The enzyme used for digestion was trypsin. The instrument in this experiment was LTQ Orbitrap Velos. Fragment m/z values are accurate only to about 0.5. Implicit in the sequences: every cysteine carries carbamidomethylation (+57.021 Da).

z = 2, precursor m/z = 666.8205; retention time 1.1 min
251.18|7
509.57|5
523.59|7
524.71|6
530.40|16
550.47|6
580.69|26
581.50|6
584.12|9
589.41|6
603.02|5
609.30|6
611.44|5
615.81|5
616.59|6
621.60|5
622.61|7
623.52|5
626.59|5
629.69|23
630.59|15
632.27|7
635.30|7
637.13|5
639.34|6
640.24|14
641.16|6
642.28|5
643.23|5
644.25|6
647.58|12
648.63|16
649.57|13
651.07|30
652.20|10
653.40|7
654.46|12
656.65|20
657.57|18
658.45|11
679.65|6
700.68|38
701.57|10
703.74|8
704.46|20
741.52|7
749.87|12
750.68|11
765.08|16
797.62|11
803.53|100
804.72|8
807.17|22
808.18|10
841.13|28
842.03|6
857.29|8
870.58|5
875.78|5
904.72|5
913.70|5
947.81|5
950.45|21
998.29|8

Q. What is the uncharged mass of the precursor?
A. Mass (neutral) 1331.626 Da, computed as (m/z − 1.00728) × 2.

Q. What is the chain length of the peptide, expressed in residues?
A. The peptide has 12 residues.

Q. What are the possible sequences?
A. DGPLFVDLDDAR
Est. probability: 0.99

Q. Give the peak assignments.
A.
589.41	y5
704.46	y6 +D
803.53	y7 +V
950.45	y8 +F
530.40	b5
611.44	b6-H2O
804.72	y7 isotope

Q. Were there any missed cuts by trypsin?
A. Missed cleavages: none.

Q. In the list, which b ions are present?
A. b5.

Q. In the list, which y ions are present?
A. y5, y6, y7 and y8.